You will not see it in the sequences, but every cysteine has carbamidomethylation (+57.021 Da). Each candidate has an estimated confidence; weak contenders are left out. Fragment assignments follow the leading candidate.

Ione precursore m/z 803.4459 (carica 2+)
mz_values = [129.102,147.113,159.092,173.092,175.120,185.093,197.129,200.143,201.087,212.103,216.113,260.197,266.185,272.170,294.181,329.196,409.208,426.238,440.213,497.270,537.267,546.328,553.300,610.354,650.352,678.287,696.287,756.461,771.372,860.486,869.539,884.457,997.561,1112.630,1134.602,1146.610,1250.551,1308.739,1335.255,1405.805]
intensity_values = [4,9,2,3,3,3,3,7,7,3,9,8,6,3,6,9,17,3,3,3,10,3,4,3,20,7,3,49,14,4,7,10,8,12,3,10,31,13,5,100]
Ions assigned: y(1)-H2O = 129.102, y(1) = 147.113, a(2) = 173.092, int. PV = 197.129, b(2) = 201.087, y(2) = 260.197, int. PPV = 294.181, int. PPVD = 409.208, int. PLSQ = 426.238, int. PVDQ = 440.213, int. PLSQA = 497.270, int. PPVDQ = 537.267, y(5) = 546.328, int. PVDQI = 553.300, int. PLSQAI = 610.354, int. PPVDQI = 650.352, y(7) = 756.461, y(8) = 869.539, y(10) = 1112.630, y(13) = 1405.805
Best candidate: EAPPVDQIPLSQAIK - 99%
Modified residues: none | Formula: C72H120N18O23 | Monoisotopic mass: 1604.8774 Da | Error: -0.1 ppm | Bonds covered: 7 of 14 | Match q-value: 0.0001 | Source protein: Uncharacterized protein (BJF96_g7005, A0A444S247)

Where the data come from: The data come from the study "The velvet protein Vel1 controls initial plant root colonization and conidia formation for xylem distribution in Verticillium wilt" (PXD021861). The sample was sourced from Verticillium dahliae JR2. Sample details: strain: JR2; material: mycelium; medium: potato dextrose medium; time: 72 h growth; extract: GFP-Trap affinity pull-down. The digest was prepared with trypsin. Instrument for these spectra: Q Exactive HF. Note that fragments of known charge are reported as if singly charged.